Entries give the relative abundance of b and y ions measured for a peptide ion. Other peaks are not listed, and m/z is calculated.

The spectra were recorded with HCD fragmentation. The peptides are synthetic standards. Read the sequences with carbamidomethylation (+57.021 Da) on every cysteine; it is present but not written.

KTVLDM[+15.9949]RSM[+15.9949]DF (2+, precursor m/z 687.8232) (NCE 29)
(605.284 100) [b10^2]
(818.317 74) [y6]
(933.344 64) [y7]
(1046.428 63) [y8]
(1145.497 61) [y9]
(557.329 61) [b5]
(1246.544 52) [y10]
(230.150 43) [b2]
(329.218 29) [b3]
(442.302 26) [b4]
(547.770 25) [b9^2]
(671.282 15) [y5]
(166.086 13) [y1]
(281.113 10) [y2]
(523.718 7) [y8^2]
(428.149 5) [y3]
(860.466 4) [b7]

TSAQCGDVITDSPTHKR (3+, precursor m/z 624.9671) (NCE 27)
(743.359 100) [y13^2]
(842.907 63) [y15^2]
(663.344 43) [y12^2]
(807.389 36) [y14^2]
(189.087 23) [b2]
(941.480 15) [y8]
(725.405 14) [y6]
(886.423 12) [y16^2]
(363.206 10) [y6^2]
(527.786 9) [y9^2]
(638.373 8) [y5]
(577.320 8) [y10^2]
(1054.564 7) [y9]
(388.183 7) [b4]
(840.432 7) [y7]
(471.244 7) [y8^2]
(175.119 5) [y1]
(260.124 4) [b3]
(819.330 4) [b8]
(634.833 4) [y11^2]
(548.213 3) [b5]
(720.262 3) [b7]
(303.214 2) [y2]
(319.690 2) [y5^2]
(420.720 2) [y7^2]
(932.414 2) [b9]
(1325.681 2) [y12]
(1153.632 2) [y10]
(541.320 1) [y4]
(440.273 1) [y3]
(1485.711 1) [y13]

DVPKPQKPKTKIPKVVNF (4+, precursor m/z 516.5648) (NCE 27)
(617.052 100) [y16^3]
(633.391 44) [b17^3]
(812.501 26) [y14^2]
(166.086 24) [y1]
(562.354 21) [b15^3]
(215.103 18) [b2]
(595.377 13) [b16^3]
(703.414 13) [y6]
(454.282 7) [b12^3]
(542.003 5) [y14^3]
(352.211 5) [y6^2]
(843.027 5) [b15^2]
(624.377 4) [b11^2]
(680.919 4) [b12^2]
(584.701 3) [y15^3]
(280.129 2) [y2]
(635.898 2) [y11^2]
(523.324 1) [y9^2]
(408.753 1) [y7^2]
(793.457 1) [b7]
(816.498 1) [y7]
(529.331 1) [b14^3]
(606.361 1) [y5]
(876.548 1) [y15^2]

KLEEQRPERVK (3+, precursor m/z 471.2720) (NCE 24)
(642.357 100) [y10^2]
(585.815 45) [y9^2]
(456.772 19) [y7^2]
(521.294 8) [y8^2]
(500.271 6) [b4]
(392.719 4) [b6^2]
(628.378 3) [y5]
(242.186 3) [b2]

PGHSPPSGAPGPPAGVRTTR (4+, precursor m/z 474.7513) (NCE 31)
(554.815 100) [y11^2]
(506.288 57) [y10^2]
(477.778 38) [y9^2]
(370.212 38) [y11^3]
(429.251 18) [y8^2]
(717.331 15) [b8]
(318.854 14) [y9^3]
(155.081 12) [b2]
(788.369 10) [b9]
(359.169 9) [b8^2]
(379.172 7) [b4]
(662.360 7) [y14^2]
(618.844 5) [y13^2]
(175.119 5) [y1]
(760.392 3) [b17^2]
(292.140 3) [b3]
(476.225 2) [b5]
(394.688 2) [b9^2]
(506.611 2) [y16^3]
(660.310 2) [b7]
(590.333 2) [y12^2]
(254.152 1) [y7^3]

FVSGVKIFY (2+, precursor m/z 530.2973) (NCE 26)
(813.451 100) [y7]
(182.081 58) [y1]
(247.144 39) [b2]
(726.419 11) [y6]
(731.445 10) [b7]
(329.150 8) [y2]
(912.519 7) [y8]
(570.329 6) [y4]
(334.176 6) [b3]
(669.397 4) [y5]
(490.266 2) [b5]
(391.198 2) [b4]
(456.763 2) [y8^2]
(618.361 1) [b6]
(407.229 1) [y7^2]

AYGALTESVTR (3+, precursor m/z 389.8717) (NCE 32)
(462.267 100) [y4]
(175.119 76) [y1]
(276.167 36) [y2]
(375.235 26) [y3]
(292.129 19) [b3]
(235.108 16) [b2]
(591.310 16) [y5]
(692.357 8) [y6]
(805.441 2) [y7]

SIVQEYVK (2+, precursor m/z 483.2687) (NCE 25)
(765.414 100) [y6]
(201.123 45) [b2]
(666.346 26) [y5]
(383.211 25) [y6^2]
(538.287 8) [y4]
(300.192 6) [b3]
(147.113 5) [y1]
(409.245 3) [y3]
(439.753 2) [y7^2]
(246.181 2) [y2]
(557.293 1) [b5]
(720.356 1) [b6]
(819.425 1) [b7]
(428.250 1) [b4]
(878.498 1) [y7]
(333.676 1) [y5^2]

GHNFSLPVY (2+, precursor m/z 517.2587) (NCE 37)
(656.315 100) [b6]
(182.081 93) [y1]
(195.088 44) [b2]
(309.131 40) [b3]
(543.231 35) [b5]
(456.199 30) [b4]
(281.150 15) [y2]
(378.202 15) [y3]
(377.188 10) [b7^2]
(272.119 4) [b5^2]
(753.368 4) [b7]
(852.436 3) [b8]

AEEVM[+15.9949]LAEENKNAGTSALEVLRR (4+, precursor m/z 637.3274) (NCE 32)
(201.087 100) [b2]
(706.704 69) [y19^3]
(619.997 66) [y17^3]
(929.492 65) [y17^2]
(657.692 56) [y18^3]
(643.862 52) [y12^2]
(893.974 46) [y16^2]
(330.130 42) [b3]
(782.741 38) [y21^3]
(739.727 34) [y20^3]
(829.453 33) [y15^2]
(986.035 33) [y18^2]
(586.841 29) [y11^2]
(764.931 27) [y14^2]
(596.318 26) [y16^3]
(551.322 26) [y10^2]
(707.910 17) [y13^2]
(175.119 13) [y1]
(510.290 10) [y14^3]
(429.198 8) [b4]
(1059.552 8) [y19^2]
(553.304 7) [y15^3]
(272.190 5) [y4^2]
(472.288 4) [y8^2]
(689.317 4) [b6]
(522.812 4) [y9^2]
(576.233 3) [b5]
(543.373 3) [y4]
(825.755 3) [y22^3]
(672.415 1) [y5]
(444.304 1) [y3]
(331.220 1) [y2]
(393.253 1) [y6^2]
(428.772 1) [y7^2]

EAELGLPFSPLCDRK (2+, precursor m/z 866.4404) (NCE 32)
(1119.562 100) [y9]
(500.235 18) [b5]
(560.284 17) [y9^2]
(330.130 15) [b3]
(1289.667 15) [y11]
(788.408 14) [y6]
(875.440 9) [y7]
(303.214 8) [y2]
(201.087 8) [b2]
(613.319 6) [b6]
(1022.509 5) [y8]
(1232.646 5) [y10]
(857.440 3) [b8]
(701.879 3) [y12^2]
(616.826 3) [y10^2]
(1402.751 2) [y12]
(645.337 2) [y11^2]
(578.271 2) [y4]
(443.214 2) [b4]
(418.241 2) [y3]
(438.224 1) [y7^2]
(766.401 1) [y13^2]
(147.113 1) [y1]
(691.356 1) [y5]
(511.758 1) [y8^2]

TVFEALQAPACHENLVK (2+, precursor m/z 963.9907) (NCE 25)
(1067.530 100) [y9]
(1138.567 51) [y10]
(860.451 27) [b8]
(548.271 23) [b5]
(1266.626 22) [y11]
(863.933 20) [y15^2]
(661.356 17) [b6]
(789.414 13) [b7]
(1379.710 12) [y12]
(477.234 11) [b4]
(790.398 10) [y14^2]
(201.123 8) [b2]
(725.877 8) [y13^2]
(246.181 6) [y2]
(348.192 6) [b3]
(1450.747 5) [y13]
(473.308 5) [y4]
(147.113 5) [y1]
(841.404 5) [b15^2]
(690.359 5) [y12^2]
(739.410 5) [y6]
(899.440 4) [y7]
(602.351 4) [y5]
(970.477 3) [y8]
(890.938 3) [b16^2]
(359.265 2) [y3]
(1681.800 2) [b15]
(1780.869 2) [b16]
(633.817 2) [y11^2]
(1454.673 2) [b13]
(1579.790 1) [y14]
(1726.858 1) [y15]
(784.862 1) [b14^2]
(1325.631 1) [b12]
(569.787 1) [y10^2]
(957.504 1) [b9]
(1028.541 1) [b10]
(1568.716 1) [b14]
(534.269 1) [y9^2]
(913.467 1) [y16^2]

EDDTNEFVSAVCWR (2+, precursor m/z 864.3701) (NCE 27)
(778.366 100) [y6]
(877.435 61) [y7]
(1024.503 56) [y8]
(521.229 39) [y3]
(620.297 22) [y4]
(691.334 22) [y5]
(1153.546 20) [y9]
(1267.589 14) [y10]
(704.237 11) [b6]
(361.198 8) [y2]
(851.305 6) [b7]
(175.119 6) [y1]
(575.194 5) [b5]
(461.151 5) [b4]
(950.374 4) [b8]
(360.104 4) [b3]
(1368.636 3) [y11]
(245.077 2) [b2]
(1108.443 2) [b10]
(1483.663 2) [y12]
(1037.406 1) [b9]
(1207.511 1) [b11]